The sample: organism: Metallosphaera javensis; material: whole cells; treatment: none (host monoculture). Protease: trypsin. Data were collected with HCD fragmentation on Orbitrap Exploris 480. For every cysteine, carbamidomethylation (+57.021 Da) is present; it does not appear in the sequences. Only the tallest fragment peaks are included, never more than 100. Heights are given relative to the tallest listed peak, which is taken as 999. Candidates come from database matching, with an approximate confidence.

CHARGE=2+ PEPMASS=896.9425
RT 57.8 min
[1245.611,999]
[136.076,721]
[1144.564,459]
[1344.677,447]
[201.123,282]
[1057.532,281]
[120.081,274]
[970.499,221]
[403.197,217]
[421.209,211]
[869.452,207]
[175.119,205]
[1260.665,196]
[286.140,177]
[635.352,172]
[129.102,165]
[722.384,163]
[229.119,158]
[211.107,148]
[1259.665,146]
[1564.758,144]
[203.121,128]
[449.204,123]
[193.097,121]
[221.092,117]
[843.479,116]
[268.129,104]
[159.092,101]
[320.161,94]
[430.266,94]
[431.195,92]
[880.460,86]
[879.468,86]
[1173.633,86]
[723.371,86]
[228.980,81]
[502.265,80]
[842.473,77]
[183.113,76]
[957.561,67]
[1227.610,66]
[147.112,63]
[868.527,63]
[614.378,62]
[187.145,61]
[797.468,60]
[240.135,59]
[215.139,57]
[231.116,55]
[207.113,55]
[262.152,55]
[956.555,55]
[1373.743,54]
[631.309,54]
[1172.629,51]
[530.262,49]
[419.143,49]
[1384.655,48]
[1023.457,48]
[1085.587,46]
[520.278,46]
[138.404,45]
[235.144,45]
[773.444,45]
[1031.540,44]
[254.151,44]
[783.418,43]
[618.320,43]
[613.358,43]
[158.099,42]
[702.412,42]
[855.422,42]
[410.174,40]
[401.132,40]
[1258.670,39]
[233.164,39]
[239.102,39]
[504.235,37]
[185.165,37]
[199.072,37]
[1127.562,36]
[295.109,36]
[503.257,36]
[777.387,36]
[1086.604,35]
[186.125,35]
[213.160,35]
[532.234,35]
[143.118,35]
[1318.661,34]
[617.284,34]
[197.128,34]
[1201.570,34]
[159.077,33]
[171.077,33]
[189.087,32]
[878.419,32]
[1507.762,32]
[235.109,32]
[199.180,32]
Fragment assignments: Imm-F = 120.08 | Imm-Y = 136.08 | int(TS-H2O) = 171.08 | y1+ = 175.12 | int(TS) = 189.09 | int(GY-CO) = 193.10 | a2+ = 201.12 | int(FS-CO) = 207.11 | b2-H2O+ = 211.11 | int(GY) = 221.09 | b2+ = 229.12 | int(FS) = 235.11 | y2+ = 262.15 | b3-H2O+ = 268.13 | b3+ = 286.14 | int(VGY) = 320.16 | a4+ = 421.21 | b4-H2O+ = 431.20 | b4+ = 449.20 | b5-H2O+ = 530.26 | y5-NH3+ = 618.32 | b6-H2O+ = 631.31 | y5+ = 635.35 | y6+ = 722.38 | y7+ = 869.45 | y8+ = 970.50 | y9+ = 1057.53 | y10+ = 1144.56 | y11-H2O+ = 1227.61 | y11+ = 1245.61 | y12+ = 1344.68 | y14+ = 1564.76
Top hit: EVGYVTSSTFSPYLSR
Confidence: confident, 99%
Modifications: none; Molecular formula: C81H121N19O27; Monoisotopic mass: 1791.8679 Da; Intensity explained: 61%; Bonds covered: 12 of 15; Precursor neutral mass: 1791.870 Da; Residues whose order the peaks leave open: E1-V2, P12-L14